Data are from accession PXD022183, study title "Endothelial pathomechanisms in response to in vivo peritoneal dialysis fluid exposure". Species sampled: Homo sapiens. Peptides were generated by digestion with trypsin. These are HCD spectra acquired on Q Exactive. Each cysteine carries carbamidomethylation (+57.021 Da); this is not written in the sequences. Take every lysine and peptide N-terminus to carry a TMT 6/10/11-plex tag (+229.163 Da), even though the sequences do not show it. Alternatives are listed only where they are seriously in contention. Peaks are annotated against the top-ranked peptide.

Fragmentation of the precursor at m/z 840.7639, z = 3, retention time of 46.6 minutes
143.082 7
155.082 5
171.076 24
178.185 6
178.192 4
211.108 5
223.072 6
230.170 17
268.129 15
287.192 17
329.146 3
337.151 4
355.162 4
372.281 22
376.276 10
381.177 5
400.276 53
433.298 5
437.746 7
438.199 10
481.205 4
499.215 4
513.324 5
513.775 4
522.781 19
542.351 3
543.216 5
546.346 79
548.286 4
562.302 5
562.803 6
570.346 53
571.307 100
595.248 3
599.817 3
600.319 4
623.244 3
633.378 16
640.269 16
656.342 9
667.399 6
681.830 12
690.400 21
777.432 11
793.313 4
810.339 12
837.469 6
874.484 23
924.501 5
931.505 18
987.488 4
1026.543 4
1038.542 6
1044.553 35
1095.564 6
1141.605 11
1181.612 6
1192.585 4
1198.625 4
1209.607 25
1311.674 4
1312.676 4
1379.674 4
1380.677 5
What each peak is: {"376.276": "y1 +K", "433.298": "y2 +G", "546.346": "y3 +P[+15.9949]", "633.378": "y4 +S", "690.400": "y5 +G", "777.432": "y6 +S", "874.484": "y7 +P", "437.746": "y7++", "931.505": "y8 +G", "1044.553": "y9 +P[+15.9949]", "522.781": "y9++", "1141.605": "y10 +P", "571.307": "y10++", "1198.625": "y11 +G", "599.817": "y11++", "1311.674": "y12 +P[+15.9949]", "656.342": "y12++", "287.192": "b1 +G", "400.276": "b2 +L", "513.324": "b3 +P[+15.9949]", "570.346": "b4 +G", "667.399": "b5 +P", "837.469": "b7 +P[+15.9949]G", "924.501": "b8 +S", "1038.542": "b9 +N", "1095.564": "b10 +G", "1209.607": "b11 +N", "1379.674": "b13 +P[+15.9949]G", "1026.543": "y9-H2O", "513.775": "y9-H2O++", "562.302": "y10-H2O++", "1181.612": "y11-NH3", "1192.585": "b11-NH3", "372.281": "a2", "542.351": "a4", "143.082": "internal P[+15.9949]G-CO", "155.082": "internal GP", "171.076": "internal P[+15.9949]G", "211.108": "internal PP[+15.9949]", "268.129": "internal P[+15.9949]GP", "329.146": "internal PSGS", "355.162": "internal PP[+15.9949]GS", "381.177": "internal P[+15.9949]GPP[+15.9949]", "438.199": "internal P[+15.9949]GPP[+15.9949]G", "499.215": "internal P[+15.9949]GPSGS", "543.216": "internal P[+15.9949]GSNGN", "230.170": "intact tag", "562.803": "y10-H2O++ isotope", "600.319": "y11++ isotope", "1312.676": "y12 isotope", "1380.677": "b13 isotope"}
First choice: GLP[+15.9949]GPP[+15.9949]GSNGNP[+15.9949]GPP[+15.9949]GPSGSP[+15.9949]GK (75%)